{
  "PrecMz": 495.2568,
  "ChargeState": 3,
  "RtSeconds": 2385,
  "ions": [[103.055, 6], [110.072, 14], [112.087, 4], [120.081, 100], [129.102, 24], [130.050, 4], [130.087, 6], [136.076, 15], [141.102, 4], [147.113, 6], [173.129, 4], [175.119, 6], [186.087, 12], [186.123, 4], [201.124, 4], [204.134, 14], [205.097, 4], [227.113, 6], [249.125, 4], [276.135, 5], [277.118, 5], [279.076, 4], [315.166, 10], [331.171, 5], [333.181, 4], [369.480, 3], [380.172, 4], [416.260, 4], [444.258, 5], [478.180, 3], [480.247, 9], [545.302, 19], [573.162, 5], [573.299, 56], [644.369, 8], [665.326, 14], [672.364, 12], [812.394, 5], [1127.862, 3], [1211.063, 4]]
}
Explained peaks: 112.087 R-NH3 immonium, 120.081 F immonium, 129.102 y1-H2O, 130.087 y1-NH3, 147.113 y1, 173.129 internal SI-CO, 186.087 internal GQ, 186.123 y2-H2O, 201.124 internal SI, 204.134 y2, 205.097 internal FG, 227.113 b2-NH3, 249.125 internal FQ(deam)-CO, 276.135 internal QF, 277.118 internal FQ(deam), 315.166 y3-H2O, 331.171 b3, 333.181 y3, 416.260 a4, 444.258 b4, 480.247 y4, 545.302 a5, 573.299 b5, 644.369 a6, 665.326 y6, 672.364 b6, 812.394 y7
Sequences that fit: {"SRSIEVFGQFQ(deam)GK": "98%"}
Molecular formula: C66H102N18O21
Theoretical neutral mass: 1482.7467 Da
Precursor error: +1.3 ppm
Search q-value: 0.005
Protein match: Complement component C9 (C9, Q62930)
Observed mass: 1482.749 Da

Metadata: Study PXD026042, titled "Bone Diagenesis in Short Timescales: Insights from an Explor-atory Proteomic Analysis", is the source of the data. The sample was obtained from Rattus rattus. Sample conditions: material: limb bone; extract: acid-insoluble guanidine hydrochloride extract. The protein sample was treated with trypsin for digestion. The experiment used Q Exactive HF as its mass spectrometer.